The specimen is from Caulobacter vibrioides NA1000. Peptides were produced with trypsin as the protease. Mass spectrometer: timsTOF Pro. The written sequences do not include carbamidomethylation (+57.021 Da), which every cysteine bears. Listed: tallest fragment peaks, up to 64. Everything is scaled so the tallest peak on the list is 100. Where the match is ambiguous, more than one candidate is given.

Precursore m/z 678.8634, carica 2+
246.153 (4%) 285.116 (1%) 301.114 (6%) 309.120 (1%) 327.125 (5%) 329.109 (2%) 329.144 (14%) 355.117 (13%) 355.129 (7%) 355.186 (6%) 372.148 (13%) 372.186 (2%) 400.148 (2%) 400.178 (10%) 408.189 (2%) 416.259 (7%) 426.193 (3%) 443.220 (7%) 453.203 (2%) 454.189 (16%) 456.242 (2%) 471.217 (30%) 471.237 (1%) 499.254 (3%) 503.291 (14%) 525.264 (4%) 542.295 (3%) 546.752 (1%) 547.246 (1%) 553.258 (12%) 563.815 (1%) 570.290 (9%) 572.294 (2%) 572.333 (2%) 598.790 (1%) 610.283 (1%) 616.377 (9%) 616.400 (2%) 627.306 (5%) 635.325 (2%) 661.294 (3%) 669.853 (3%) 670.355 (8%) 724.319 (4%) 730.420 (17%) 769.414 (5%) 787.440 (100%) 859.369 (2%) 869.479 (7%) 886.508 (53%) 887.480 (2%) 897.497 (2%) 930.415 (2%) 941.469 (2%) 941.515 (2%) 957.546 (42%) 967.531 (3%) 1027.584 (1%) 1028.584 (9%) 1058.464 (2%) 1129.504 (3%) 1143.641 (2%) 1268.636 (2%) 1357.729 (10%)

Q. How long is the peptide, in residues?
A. Residues: 14.

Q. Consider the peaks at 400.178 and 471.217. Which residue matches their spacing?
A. Observed difference: 71.039. Matching residue: alanine (A). Residue mass: 71.037.

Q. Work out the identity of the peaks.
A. 246.153 y2, 416.259 y4, 503.291 y5, 616.377 y6, 730.420 y7, 787.440 y8, 886.508 y9, 957.546 y10, 1028.584 y11, 329.144 b3, 400.178 b4, 471.217 b5, 570.290 b6, 627.306 b7, 941.469 b10, 869.479 y9-NH3, 453.203 b5-H2O, 454.189 b5-NH3, 553.258 b6-NH3, 610.283 b7-NH3, 724.319 b8-NH3, 372.186 a4, 443.220 a5, 542.295 a6, 669.853 precursor-H2O++, 670.355 precursor-NH3++, 301.114 internal-DNA, 372.148 internal-DNAA

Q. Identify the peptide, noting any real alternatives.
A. VDNAAVGNLSGIAR
ID confidence: confident
Next best: none

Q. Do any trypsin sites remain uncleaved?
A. No site was missed.

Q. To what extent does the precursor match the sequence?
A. The calculated m/z comes out at 678.8651, for an error of -2.6 ppm.